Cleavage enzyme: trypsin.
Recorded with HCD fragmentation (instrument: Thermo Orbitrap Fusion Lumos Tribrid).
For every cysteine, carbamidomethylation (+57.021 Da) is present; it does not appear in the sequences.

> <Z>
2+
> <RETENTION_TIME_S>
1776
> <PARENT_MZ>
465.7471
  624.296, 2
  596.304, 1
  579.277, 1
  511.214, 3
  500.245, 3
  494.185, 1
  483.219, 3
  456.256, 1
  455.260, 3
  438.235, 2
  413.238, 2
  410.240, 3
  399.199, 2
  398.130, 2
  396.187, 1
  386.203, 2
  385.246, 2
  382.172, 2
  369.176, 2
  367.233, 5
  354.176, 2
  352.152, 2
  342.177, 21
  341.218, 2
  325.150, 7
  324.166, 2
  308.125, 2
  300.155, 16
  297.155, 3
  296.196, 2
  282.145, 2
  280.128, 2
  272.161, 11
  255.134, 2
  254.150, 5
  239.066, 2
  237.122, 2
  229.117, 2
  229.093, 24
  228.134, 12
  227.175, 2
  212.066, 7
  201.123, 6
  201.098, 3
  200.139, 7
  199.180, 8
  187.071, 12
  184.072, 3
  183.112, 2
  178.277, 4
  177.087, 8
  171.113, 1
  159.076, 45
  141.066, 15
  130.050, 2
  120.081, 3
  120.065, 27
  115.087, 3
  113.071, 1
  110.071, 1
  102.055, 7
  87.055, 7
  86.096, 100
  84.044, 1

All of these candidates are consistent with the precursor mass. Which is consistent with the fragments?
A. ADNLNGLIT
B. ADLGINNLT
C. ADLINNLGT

C

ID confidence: firm
Interpreted peaks: 86.096: L/I immonium, 87.055: N immonium, 102.055: y1-H2O, 120.065: y1, 159.076: a2, 171.113: internal LG, 177.087: y2, 187.071: b2, 199.180: internal LI-CO, 200.139: internal IN-CO, 201.098: internal NN-CO, 201.123: internal DL-CO, 227.175: internal LI, 228.134: internal IN, 229.093: internal NN, 229.117: internal DL, 272.161: a3, 282.145: b3-H2O, 300.155: b3, 341.218: internal LIN, 342.177: internal INN, 385.246: a4, 386.203: y4-H2O, 399.199: internal NNLG, 413.238: b4, 455.260: internal LINN, 500.245: y5-H2O, 624.296: b6-NH3